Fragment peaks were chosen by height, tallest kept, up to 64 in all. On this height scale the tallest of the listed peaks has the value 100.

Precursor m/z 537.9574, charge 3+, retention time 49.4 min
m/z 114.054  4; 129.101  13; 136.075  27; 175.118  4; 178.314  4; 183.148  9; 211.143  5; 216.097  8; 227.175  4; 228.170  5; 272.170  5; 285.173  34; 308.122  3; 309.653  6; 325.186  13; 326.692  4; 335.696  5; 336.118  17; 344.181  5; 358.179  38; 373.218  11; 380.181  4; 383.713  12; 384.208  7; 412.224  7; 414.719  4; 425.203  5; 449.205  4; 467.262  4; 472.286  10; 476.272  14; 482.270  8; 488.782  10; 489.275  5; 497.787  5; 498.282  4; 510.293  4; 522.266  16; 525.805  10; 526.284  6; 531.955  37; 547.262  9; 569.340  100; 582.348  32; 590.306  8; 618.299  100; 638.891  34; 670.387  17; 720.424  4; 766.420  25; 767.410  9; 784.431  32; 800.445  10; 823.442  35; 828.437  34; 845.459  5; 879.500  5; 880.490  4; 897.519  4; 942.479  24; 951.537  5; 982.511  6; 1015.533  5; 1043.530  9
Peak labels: 175.12 (y1), 183.15 (PL-CO internal), 211.14 (PL internal), 216.10 (NT internal), 272.17 (y2), 285.17 (y5++), 309.65 (b6++), 325.19 (PLN internal), 326.69 (y6-H2O++), 335.70 (y6++), 358.18 (b7++), 373.22 (y3), 383.71 (y7-H2O++), 384.21 (y7-NH3++), 414.72 (b8++), 472.29 (y4), 488.78 (y9-H2O++), 489.28 (y9-NH3++), 497.79 (y9++), 522.27 (b10++), 531.96 (prec-H2O+++), 547.26 (b5), 569.34 (y5), 590.31 (a6), 618.30 (b6), 670.39 (y6), 766.42 (y7-H2O), 767.41 (y7-NH3), 784.43 (y7), 800.45 (a8), 828.44 (b8), 879.50 (y8-H2O), 880.49 (y8-NH3), 897.52 (y8), 942.48 (b9), 1015.53 (a10), 1043.53 (b10)
Leading candidate: GRFDAAPLNTPVTPR
Reliability: very high, 99%
PTMs: none
Chemical formula: C71H114N22O21
Theoretical neutral mass: 1610.8529 Da
Precursor error: -1.6 ppm
Share of listed intensity explained: 70%
Bond coverage: 10 of 14
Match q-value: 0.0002
Measured neutral mass: 1610.850 Da
Order not fixed by the main ion series: G1-A5
Another precursor seems to contribute: DGYIIVKPEVVHSR (3+), giving 336.12 (b3), 449.21 (b4), 823.44 (y7), 951.54 (y8)

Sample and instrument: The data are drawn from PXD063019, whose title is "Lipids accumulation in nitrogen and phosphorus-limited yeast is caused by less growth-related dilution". Species listed for the study: Yarrowia lipolytica and Rhodotorula toruloides. Experimental condition: strain: IFO0880; material: cells; method: label-free data-dependent acquisition, Orbitrap Fusion Lumos. Digestion protease: trypsin. Fragment ions were generated by HCD.